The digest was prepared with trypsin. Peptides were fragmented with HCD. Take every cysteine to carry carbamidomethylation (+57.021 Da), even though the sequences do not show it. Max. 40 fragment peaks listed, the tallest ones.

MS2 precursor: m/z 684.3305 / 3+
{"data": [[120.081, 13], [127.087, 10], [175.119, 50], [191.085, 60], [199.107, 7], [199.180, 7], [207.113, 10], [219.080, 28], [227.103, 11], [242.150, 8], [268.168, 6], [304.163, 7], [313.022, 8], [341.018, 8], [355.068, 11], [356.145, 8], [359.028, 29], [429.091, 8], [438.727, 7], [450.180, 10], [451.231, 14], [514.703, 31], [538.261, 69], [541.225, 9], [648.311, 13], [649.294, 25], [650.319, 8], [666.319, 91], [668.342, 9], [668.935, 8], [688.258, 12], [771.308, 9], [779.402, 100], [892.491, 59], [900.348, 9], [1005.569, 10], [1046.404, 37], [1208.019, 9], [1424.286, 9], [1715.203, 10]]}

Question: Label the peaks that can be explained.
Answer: 175.119 y1+ +R | 304.163 y2+ +E | 451.231 y3+ +F | 538.261 y4+ +S | 666.319 y5+ +Q | 779.402 y6+ +L | 892.491 y7+ +L | 1005.569 y8+ +L | 219.080 b2+ +M(+15.99)A | 688.258 b6+ | 1046.404 b10+ | 648.311 y5-H2O+ | 649.294 y5-NH3+ | 900.348 b9-NH3+ | 191.085 a2+ | 199.107 int. PE-CO | 227.103 int. PE | 242.150 int. LQ | 356.145 int. PEE | 541.225 int. PEENA | 120.081 F immonium

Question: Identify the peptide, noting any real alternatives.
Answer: M(+15.99)APEENAGTELLLQSFER
Match confidence: 99%

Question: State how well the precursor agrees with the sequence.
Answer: Theoretical m/z 684.3299; mass error +0.9 ppm.

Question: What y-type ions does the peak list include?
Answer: y1, y2, y3, y4, y5, y6, y7 and y8.

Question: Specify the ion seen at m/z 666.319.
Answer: The ion y5+ gives the peak at m/z 666.319; it corresponds to the last 5 residues (QSFER), charge 1+.

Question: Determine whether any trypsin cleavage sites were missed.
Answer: The peptide contains none.